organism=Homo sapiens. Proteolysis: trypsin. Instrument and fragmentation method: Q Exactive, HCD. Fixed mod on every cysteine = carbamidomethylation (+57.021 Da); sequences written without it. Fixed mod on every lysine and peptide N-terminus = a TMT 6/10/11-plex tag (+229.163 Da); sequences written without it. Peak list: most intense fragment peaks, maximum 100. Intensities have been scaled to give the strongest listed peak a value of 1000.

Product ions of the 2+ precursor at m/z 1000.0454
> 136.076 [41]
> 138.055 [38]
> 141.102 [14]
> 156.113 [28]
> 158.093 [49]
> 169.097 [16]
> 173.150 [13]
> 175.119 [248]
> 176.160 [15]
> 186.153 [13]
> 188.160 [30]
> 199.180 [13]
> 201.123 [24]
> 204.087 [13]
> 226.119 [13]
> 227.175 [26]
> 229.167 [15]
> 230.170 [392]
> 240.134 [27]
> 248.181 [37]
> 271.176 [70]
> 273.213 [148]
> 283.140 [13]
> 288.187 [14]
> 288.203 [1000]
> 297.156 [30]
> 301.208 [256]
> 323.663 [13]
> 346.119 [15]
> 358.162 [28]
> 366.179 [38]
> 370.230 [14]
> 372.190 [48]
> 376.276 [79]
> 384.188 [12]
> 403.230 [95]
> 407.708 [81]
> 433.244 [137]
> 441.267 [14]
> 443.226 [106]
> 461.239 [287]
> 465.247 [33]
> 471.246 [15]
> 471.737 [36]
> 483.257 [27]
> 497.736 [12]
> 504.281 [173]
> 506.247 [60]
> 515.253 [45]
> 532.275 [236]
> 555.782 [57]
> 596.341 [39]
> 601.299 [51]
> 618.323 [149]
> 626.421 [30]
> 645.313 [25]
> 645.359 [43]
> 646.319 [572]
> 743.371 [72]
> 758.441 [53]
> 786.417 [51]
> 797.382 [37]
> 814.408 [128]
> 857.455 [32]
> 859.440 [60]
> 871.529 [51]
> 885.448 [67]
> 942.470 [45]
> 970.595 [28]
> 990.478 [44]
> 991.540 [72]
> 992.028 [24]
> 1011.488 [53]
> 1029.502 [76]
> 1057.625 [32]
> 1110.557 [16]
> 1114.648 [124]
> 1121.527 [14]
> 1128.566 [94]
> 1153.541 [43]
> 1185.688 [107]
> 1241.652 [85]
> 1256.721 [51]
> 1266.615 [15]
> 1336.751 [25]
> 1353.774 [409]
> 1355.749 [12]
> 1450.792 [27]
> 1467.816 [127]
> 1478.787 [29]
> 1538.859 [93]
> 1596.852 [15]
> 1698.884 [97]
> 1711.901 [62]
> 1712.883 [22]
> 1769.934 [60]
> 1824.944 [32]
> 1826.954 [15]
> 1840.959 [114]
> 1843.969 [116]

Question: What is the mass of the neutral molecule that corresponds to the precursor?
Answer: 1998.076 Da; that is (m/z − 1.00728) times 2.

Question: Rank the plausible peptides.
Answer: ACANPAAGSVILLEN(+0.98)LR
Estimated probability: 99%

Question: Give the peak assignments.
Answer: y2 at 288.20; b4 at 646.32; y13 at 1353.77; intact tag at 230.17; b2 at 461.24; b1 at 301.21; y1 at 175.12; b3 at 532.28; a3 at 504.28; a4 at 618.32; a1 at 273.21; a2 at 433.24; b6 at 814.41; b13 at 1467.82; y10 at 1114.65; y11 at 1185.69; b2-H2O at 443.23; y16 at 1698.88; y3 at 403.23; b10 at 1128.57; y15 at 1538.86; b11 at 1241.65; b9 at 1029.50; b5 at 743.37; prec-NH3++ at 991.54; y2-NH3 at 271.18; b7 at 885.45; b15 at 1711.90; y6 at 758.44; b9-H2O at 1011.49; a6 at 786.42; y7 at 871.53; y12 at 1256.72; y1-NH3 at 158.09; b8 at 942.47; y5 at 645.36; b6-NH3 at 797.38; a7 at 857.46; y9 at 1057.63; int PAAG at 297.16; y8 at 970.60; int LEN(+0.98) at 358.16; b13-NH3 at 1450.79; int PAAGSV at 483.26; int PAA at 240.13; int IL at 227.18; int PA at 169.10; b10-H2O at 1110.56; b14 at 1596.85; int LLEN(+0.98) at 471.25; int CAN at 346.12; int PA-CO at 141.10; int ANP at 283.14; int IL-CO at 199.18; int PAAGS at 384.19

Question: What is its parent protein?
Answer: Phosphoglycerate kinase 1 (PGK1, P00558), residues 107 to 123.